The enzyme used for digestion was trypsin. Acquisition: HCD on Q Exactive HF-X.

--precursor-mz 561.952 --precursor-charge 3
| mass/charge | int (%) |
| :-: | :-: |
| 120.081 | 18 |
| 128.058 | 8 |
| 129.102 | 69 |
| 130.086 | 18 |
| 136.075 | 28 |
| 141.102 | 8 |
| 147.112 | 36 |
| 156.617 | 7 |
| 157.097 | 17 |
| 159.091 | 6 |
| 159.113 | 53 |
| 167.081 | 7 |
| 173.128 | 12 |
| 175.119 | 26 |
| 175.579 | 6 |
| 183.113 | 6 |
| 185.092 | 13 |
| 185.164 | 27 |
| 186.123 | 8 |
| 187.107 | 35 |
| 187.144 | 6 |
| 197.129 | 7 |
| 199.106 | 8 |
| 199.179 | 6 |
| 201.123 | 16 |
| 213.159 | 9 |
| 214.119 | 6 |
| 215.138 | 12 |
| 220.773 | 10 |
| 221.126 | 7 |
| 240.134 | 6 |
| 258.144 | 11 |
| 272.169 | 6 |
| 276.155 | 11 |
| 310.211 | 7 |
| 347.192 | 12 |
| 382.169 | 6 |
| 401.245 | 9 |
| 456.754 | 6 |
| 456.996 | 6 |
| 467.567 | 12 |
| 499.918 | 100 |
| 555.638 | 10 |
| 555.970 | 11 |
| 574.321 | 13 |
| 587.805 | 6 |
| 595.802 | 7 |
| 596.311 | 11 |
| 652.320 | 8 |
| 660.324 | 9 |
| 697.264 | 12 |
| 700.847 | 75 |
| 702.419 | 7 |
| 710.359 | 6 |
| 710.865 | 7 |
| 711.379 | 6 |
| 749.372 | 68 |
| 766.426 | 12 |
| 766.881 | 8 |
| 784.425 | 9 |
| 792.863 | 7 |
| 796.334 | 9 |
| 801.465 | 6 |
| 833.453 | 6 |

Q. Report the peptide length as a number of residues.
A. Residue count: 15.

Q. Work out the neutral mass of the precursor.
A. Mass (neutral) 1682.834 Da, computed as (m/z − 1.00728) × 3.

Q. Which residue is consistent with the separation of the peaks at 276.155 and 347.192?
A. Delta = 71.037; match: alanine (A) (residue mass 71.037).

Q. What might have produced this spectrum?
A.
- VSPPEDEEVKNLAEK [secure]

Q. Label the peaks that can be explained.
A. y13(3+) at 499.918 | y12(2+) at 700.847 | y1-H2O at 129.102 | y13(2+) at 749.372 | a2 at 159.113 | y1 at 147.112 | b2 at 187.107 | y1-NH3 at 130.086 | y5 at 574.321 | y3 at 347.192 | y12(3+) at 467.567 | internal-PPEDEE at 697.264 | y2 at 276.155 | y2-H2O at 258.144 | b12-H2O(2+) at 660.324 | y7(2+) at 401.245 | y11(2+) at 652.320 | y6 at 702.419 | y10(2+) at 587.805